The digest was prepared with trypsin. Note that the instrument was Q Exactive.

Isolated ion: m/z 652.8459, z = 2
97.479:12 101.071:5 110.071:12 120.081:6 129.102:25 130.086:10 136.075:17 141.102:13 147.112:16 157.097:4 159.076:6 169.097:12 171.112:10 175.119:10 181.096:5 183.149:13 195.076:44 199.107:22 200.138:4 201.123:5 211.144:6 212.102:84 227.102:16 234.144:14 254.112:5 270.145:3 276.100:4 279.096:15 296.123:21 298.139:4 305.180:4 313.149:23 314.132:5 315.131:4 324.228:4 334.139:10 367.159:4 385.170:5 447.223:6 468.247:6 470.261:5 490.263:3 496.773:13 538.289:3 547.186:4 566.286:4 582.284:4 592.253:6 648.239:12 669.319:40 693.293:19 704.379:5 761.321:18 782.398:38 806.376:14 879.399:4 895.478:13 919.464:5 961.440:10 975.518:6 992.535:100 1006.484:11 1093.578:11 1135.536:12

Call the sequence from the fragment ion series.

In neutral form, the 2+ precursor at m/z 652.8459 has a mass of 1303.677 Da.

y ladder (C-terminus first), start = water + proton (19.018):
y1 147.112: +128.094 = K
y2 234.144: +87.032 = S
y3 305.180: +71.036 = A
y4 468.247: +163.067 = Y
y5 582.284: +114.037 = N
y6 669.319: +87.035 = S
y7 782.398: +113.079 = L/I
y8 895.478: +113.080 = L/I
y9 992.535: +97.057 = P
y10 1093.578: +101.043 = T
Gap between the last y ion and the whole peptide (MH+): 211.11 = possibly N + P (order not shown)

Beginning at a proton (1.007), read the b ions from the N-terminus:
b2 212.102: +211.095 = possibly N + P (order not shown)
b3 313.149: +101.047 = T

Sequence with mass gaps: (211.095 Da)TPLLSNYASK. Read L as L or I.

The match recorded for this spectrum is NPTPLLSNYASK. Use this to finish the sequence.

211.095 Da is NP, whose residues add up to 211.096.
Total: 1303.677 Da calculated, 1303.677 Da from the precursor.

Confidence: almost certain, 99%
Peak annotations: 129.102 [y1-18], 130.086 [y1-17], 136.075 [imm. Y], 147.112 [y1], 159.076 [internal-AS], 171.112 [internal-PT-28], 181.096 [internal-PT-18], 183.149 [internal-PL-28], 195.076 [b2-17], 199.107 [internal-PT], 201.123 [internal-LS], 211.144 [internal-PL], 212.102 [b2], 234.144 [y2], 296.123 [b3-17], 305.180 [y3], 313.149 [b3], 324.228 [internal-PLL], 468.247 [y4], 496.773 [y9^2+], 538.289 [y10-18^2+], 582.284 [y5], 669.319 [y6], 782.398 [y7], 895.478 [y8], 975.518 [y9-17], 992.535 [y9], 1093.578 [y10]